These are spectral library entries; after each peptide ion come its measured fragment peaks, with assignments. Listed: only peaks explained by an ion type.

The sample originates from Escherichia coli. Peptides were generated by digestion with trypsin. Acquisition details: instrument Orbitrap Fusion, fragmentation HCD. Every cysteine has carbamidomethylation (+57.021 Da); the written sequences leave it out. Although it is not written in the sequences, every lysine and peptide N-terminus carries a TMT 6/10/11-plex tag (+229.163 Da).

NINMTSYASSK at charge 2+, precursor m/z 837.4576
316.224  21 a_1; 344.219  100 b_1;
376.281  35 y_1; 429.308  37 a_2;
457.303  41 b_2; 463.314  28 y_2;
543.351  7 a_3; 550.346  42 y_3;
571.346  59 b_3; 621.382  39 y_4;
674.391  16 a_4; 702.386  31 b_4;
784.445  24 y_5; 803.433  27 b_5;
828.450  16 precursor-H2O 2+; 828.943  46 precursor-NH3 2+;
871.477  38 y_6; 872.456  11 b_6-H2O;
890.465  25 b_6; 972.524  35 y_7;
1025.533  12 a_7; 1035.518  10 b_7-H2O;
1053.527  22 b_7; 1103.564  22 y_8;
1124.564  23 b_8; 1211.597  10 b_9;
1217.607  35 y_9; 1330.691  17 y_10
Confidence: 99%

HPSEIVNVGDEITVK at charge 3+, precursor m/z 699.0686
110.071  33 H immonium; 186.123  12 VN-CO internal;
214.118  13 VN internal; 331.679  31 b_4-H2O 2+;
340.684  89 b_4 2+; 367.235  44 b_1;
376.281  100 y_1; 397.226  75 b_5 2+;
446.761  28 b_6 2+; 475.349  48 y_2;
503.782  47 b_7 2+; 553.316  18 b_8 2+;
576.397  98 y_3; 680.361  62 b_4;
689.480  29 y_4; 793.445  44 b_5;
818.523  14 y_5; 892.513  39 b_6;
990.570  33 y_7; 1006.555  26 b_7
Confidence: 99%

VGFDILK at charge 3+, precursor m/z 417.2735
120.080  16 F immonium; 301.249  9 a_1;
329.244  12 b_1; 359.255  3 y_1-NH3;
376.281  73 y_1; 386.266  24 b_2;
489.365  46 y_2; 505.338  10 a_3;
533.334  19 b_3; 648.360  100 b_4;
733.450  4 a_5; 761.444  5 b_5
Confidence: 99%